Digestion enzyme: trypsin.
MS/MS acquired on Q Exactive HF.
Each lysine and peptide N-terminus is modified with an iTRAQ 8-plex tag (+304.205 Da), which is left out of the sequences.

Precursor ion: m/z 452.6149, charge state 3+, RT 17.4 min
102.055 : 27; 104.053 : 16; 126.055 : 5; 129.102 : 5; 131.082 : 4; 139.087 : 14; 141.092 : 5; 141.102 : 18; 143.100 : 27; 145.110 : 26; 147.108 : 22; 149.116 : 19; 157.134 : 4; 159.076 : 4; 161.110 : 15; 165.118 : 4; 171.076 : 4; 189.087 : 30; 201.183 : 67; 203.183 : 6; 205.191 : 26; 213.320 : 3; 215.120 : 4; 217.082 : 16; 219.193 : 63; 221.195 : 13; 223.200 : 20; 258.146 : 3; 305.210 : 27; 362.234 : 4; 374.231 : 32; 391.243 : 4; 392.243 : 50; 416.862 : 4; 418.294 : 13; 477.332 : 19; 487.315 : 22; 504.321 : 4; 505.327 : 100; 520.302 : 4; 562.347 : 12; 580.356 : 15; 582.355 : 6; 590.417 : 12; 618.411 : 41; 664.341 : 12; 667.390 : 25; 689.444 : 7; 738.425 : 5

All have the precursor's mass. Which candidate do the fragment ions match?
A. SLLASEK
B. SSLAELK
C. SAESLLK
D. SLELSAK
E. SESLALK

Final answer: A, SLLASEK.

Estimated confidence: very strong
Marked peaks: 580.356 y2, 667.390 y3, 738.425 y4, 392.243 b1, 505.327 b2, 618.411 b3, 689.444 b4, 562.347 y2-H2O, 487.315 b2-H2O, 477.332 a2, 590.417 a3, 102.055 imm(E), 305.210 cleaved tag